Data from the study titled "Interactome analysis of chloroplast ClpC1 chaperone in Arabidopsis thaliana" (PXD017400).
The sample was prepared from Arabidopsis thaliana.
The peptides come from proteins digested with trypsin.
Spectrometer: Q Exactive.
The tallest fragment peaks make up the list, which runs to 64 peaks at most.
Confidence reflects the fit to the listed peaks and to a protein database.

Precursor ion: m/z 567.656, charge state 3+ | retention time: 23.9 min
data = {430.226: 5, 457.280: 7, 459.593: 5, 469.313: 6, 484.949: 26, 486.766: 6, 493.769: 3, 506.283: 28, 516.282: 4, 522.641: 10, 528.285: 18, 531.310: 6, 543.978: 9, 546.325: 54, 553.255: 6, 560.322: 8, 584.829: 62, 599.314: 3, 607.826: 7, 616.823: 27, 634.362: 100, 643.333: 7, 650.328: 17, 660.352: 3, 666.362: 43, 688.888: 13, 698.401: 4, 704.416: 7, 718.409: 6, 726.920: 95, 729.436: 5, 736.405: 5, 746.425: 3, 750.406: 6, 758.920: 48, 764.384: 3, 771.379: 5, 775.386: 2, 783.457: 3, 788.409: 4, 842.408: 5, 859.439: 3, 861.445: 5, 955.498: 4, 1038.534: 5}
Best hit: AIK(+57.02)VIM(+15.99)LAQEEARR (prob. 90%)
PTMs: carbamidomethylation on K3 and oxidation on M6 | Formula: C72H129N23O22S | Monoisotopic mass: 1699.9403 Da | Explained intensity: 77% | Bond coverage: 9 of 13 | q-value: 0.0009
Peak assignments: y4+ at 531.310, y5+ at 660.352, y6+ at 788.409, y7+ at 859.439, y7++ at 430.226, y8++ at 486.766, y10++ at 616.823, y11++ at 666.362, y12++ at 758.920, y12+++ at 506.283, y13+++ at 543.978, b4+ at 469.313, b6+ at 729.436, b8++ at 457.280, y6-NH3+ at 771.379, y7-NH3+ at 842.408, y8-NH3+ at 955.498, y10-CH4SO++ at 584.829, y10-H2O++ at 607.826, y11-CH4SO++ at 634.362, y12-CH4SO++ at 726.920, y12-NH3++ at 750.406, precursor-CH4SO+++ at 546.325